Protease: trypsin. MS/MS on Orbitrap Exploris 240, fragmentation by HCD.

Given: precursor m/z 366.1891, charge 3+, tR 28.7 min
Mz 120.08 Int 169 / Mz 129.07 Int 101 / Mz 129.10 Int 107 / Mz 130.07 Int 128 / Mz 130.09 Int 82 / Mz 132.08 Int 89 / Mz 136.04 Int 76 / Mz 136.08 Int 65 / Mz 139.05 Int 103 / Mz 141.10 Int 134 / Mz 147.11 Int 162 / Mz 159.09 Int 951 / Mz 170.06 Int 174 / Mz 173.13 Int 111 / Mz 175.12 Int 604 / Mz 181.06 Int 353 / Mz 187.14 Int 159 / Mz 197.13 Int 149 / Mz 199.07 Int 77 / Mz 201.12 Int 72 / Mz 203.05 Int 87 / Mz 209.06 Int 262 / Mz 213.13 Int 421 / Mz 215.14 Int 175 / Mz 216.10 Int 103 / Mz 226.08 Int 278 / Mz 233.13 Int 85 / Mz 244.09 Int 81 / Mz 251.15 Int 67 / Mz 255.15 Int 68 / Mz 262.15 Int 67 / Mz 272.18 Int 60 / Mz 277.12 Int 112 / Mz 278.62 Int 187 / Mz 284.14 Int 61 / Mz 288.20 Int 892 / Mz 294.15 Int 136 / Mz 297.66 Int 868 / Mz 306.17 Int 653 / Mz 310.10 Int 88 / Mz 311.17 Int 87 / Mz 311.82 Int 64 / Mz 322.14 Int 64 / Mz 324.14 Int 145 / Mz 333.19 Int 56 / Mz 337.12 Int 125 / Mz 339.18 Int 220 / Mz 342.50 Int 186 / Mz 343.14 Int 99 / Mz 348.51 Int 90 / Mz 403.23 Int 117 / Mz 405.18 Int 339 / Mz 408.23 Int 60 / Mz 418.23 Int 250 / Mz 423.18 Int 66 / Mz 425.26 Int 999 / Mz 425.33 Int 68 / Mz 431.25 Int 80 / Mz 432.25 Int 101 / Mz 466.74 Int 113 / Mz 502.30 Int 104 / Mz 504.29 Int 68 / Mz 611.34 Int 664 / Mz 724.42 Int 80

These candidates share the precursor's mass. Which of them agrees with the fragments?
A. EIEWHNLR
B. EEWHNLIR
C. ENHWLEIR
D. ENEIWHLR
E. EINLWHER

Select D (ENEIWHLR). In terms of matched b and y ions, the counts are 3 for A, 3 for B, 4 for C, 8 for D and 1 for E.

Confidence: almost certain, 99%
Peak identities:
mz,ion
159.09,imm W
175.12,y1
213.13,y3 2+
216.10,a2
226.08,b2-H2O
244.09,b2
251.15,HL internal
288.20,y2
297.66,y4-NH3 2+
306.17,y4 2+
324.14,WH internal
408.23,y3-NH3
418.23,y6-H2O 2+
425.26,y3
611.34,y4
724.42,y5